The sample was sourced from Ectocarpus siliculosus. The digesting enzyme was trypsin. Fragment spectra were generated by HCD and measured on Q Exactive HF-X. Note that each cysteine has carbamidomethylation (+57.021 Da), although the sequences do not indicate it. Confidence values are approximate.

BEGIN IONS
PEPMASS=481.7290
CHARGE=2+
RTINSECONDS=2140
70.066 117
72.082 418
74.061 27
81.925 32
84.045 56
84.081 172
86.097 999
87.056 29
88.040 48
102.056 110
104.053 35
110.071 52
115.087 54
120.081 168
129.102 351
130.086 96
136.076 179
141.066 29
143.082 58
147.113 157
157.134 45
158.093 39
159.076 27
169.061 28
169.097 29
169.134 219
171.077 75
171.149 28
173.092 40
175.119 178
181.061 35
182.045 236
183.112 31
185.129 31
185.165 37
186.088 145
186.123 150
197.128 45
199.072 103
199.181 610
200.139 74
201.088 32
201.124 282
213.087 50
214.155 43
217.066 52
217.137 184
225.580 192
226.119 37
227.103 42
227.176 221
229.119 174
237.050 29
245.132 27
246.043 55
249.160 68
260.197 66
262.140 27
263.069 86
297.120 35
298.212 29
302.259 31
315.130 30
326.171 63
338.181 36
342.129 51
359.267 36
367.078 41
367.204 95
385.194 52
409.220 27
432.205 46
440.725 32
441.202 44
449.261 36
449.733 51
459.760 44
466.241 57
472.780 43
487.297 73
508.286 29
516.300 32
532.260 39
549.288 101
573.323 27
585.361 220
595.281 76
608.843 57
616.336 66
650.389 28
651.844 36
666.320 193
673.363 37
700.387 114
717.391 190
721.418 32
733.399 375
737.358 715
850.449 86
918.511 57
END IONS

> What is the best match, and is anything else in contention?
#1 DM[Oxidation]DPEVLK: 99%

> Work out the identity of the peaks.
imm(P) 70.07, imm(V) 72.08, imm(E-H2O) 84.05, imm(K-NH3) 84.08, imm(L/I) 86.10, a1 88.04, imm(E) 102.06, imm(M) 104.05, y1-H2O 129.10, y1-NH3 130.09, y1 147.11, b2-CH4SO 199.07, y2 260.20, b2 263.07, PEV internal 326.17, DPE internal 342.13, y3 359.27, precursor-CH4SO++ 449.73, y5 585.36, y6 700.39

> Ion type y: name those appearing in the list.
y1, y2, y3, y5 and y6.